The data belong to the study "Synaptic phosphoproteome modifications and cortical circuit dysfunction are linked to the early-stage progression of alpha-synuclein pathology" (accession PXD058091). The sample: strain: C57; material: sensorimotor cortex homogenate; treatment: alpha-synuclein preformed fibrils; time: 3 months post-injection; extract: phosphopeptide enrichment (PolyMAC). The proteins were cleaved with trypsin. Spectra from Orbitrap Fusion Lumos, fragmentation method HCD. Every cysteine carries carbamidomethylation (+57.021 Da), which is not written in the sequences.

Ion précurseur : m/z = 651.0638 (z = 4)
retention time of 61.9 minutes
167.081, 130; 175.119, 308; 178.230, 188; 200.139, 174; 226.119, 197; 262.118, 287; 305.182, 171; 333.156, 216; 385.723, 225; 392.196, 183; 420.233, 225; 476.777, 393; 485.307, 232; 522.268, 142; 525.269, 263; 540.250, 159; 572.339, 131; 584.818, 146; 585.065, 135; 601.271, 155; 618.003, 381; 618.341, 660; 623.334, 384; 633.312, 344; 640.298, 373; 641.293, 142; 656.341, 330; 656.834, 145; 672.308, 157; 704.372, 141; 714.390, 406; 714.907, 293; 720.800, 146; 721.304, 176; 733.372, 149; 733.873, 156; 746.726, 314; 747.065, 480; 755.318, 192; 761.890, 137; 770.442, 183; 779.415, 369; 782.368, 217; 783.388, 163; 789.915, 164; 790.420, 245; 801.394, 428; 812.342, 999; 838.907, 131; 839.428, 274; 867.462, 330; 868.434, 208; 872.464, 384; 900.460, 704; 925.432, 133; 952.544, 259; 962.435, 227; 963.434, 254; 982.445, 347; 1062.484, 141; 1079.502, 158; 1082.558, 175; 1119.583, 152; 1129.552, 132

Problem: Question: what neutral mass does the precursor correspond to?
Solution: 2600.226 Da, found by subtracting 1.00728 from the m/z and multiplying the difference by 4.

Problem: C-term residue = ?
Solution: It is lysine (K).

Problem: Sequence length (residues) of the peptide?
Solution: Its length is 25 residues.

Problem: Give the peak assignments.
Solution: y(3) at 305.182, y(5) at 525.269, y(6) at 640.298, y(7) at 755.318, y(8) at 812.342, y(9) at 925.432, y(10) at 982.445, y(11) at 1079.502, y(11)^2+ at 540.250, b(2) at 262.118, b(3) at 333.156, b(7) at 714.390, b(16)^2+ at 838.907, y(11)-NH3 at 1062.484, b(13)-H3PO4^2+ at 656.341, b(15)-H2O^2+ at 801.394, b(16)-H3PO4^2+ at 789.915, b(16)-H3PO4^2+ 13C at 790.420

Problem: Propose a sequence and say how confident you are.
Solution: FNAKPGVIDS[Phospho]KGDIPGLGDDGYGTK (secure, 99%)